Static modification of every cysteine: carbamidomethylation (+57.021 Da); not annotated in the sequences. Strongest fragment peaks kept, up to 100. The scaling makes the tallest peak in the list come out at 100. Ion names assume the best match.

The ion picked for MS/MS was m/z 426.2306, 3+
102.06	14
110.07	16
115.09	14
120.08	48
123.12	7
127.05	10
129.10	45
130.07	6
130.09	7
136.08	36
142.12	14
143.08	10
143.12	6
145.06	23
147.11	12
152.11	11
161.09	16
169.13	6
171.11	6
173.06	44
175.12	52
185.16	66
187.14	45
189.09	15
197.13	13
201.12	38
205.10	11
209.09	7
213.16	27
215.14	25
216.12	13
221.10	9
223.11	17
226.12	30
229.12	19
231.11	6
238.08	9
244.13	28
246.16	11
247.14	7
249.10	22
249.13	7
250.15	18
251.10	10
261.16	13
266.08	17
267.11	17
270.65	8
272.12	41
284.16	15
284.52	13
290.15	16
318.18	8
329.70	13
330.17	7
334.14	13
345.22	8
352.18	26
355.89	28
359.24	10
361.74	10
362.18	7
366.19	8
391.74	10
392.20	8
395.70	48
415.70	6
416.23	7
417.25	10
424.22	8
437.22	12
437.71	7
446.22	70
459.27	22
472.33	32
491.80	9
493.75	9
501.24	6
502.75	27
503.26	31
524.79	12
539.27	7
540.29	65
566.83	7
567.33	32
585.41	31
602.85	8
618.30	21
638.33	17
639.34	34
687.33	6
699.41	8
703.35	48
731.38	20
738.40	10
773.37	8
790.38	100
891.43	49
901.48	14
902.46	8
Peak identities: y(1) at 147.11, y(2) at 261.16, y(3) at 424.22, y(5) at 618.30, y(6) at 731.38, y(6)^2 at 366.19, y(8) at 901.48, y(9)^2 at 524.79, b(2) at 229.12, y(1)-18 at 129.10, y(1)-17 at 130.09, y(2)-17 at 244.13, a(2) at 201.12, Imm-E at 102.06, Imm-H at 110.07, Imm-F at 120.08, Imm-Y at 136.08
Shortlist:
* VEFGLLGHYNK	fairly confident
Mods: none
Error: +6.9 ppm
Explained intensity: 18%
Bond coverage: 7 of 10
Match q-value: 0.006
Order taken from the database: V1-E2, G4-L5, G7-H8
Apparently also in the isolation window: DGVLTSYLHDR, charge 3, m/z 425.88; its peaks: b(2) at 173.06, y(1) at 175.12, b(3) at 272.12, y(2) at 290.15, y(4) at 540.29, y(5) at 703.35, y(6) at 790.38, y(7) at 891.43

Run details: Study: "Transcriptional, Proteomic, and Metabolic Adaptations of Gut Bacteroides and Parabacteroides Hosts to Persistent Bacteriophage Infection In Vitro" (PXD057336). Digestion was done with trypsin. Acquisition details: instrument Orbitrap Exploris 480, fragmentation HCD.